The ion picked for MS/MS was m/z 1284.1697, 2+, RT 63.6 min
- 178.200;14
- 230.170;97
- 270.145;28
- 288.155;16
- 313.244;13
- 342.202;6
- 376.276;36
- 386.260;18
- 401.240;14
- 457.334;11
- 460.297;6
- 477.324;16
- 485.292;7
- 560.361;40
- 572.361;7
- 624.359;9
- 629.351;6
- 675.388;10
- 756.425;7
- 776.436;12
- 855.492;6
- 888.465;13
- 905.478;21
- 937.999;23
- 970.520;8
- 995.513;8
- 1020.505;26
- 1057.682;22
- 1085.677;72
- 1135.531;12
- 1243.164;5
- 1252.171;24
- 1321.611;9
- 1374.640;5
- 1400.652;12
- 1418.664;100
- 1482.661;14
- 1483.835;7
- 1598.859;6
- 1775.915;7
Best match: SSILLDVK[TMT6plex]PWDDETDM[Oxidation]TK[TMT6plex]
Estimated confidence: 99%
Modified residues: a TMT 6/10/11-plex tag on K8, oxidation on M16 and a TMT 6/10/11-plex tag on K18 | Calculated monoisotopic mass: 2566.3242 Da | Cleavages seen: 9 of 17 | Residues whose order the peaks leave open: S1-I3, L5-D6, V7-K8, P9-D11, E13-D15
Ion assignments: 230.170: cleaved tag; 270.145: b3-H2O; 288.155: b3; 342.202: int(LLD); 376.276: y1; 401.240: b4; 460.297: y2-NH3; 477.324: y2; 560.361: y3-CH4SO; 572.361: int(DVK[TMT6plex]); 624.359: y3; 629.351: b6; 675.388: y4-CH4SO; 756.425: int(K[TMT6plex]PWD); 776.436: y5-CH4SO; 905.478: y6-CH4SO; 1020.505: y7-CH4SO; 1057.682: a8; 1085.677: b8; 1135.531: y8-CH4SO; 1252.171: parent-CH4SO^2; 1321.611: y9-CH4SO; 1418.664: y10-CH4SO; 1482.661: y10; 1483.835: b11; 1598.859: b12; 1775.915: y11-CH4SO

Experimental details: Species sampled: Mus musculus. Experimental condition: run type: fraction series; material: liver; genotype: Hlcs floxed; time: 24 h fasted; tmt mix: eGFP-injected control and iCre-injected Hlcs liver knockout; fraction: 13. Digestion of the proteins employed trypsin. Mass spectrometer: Orbitrap Fusion Lumos. Fragmentation method: HCD.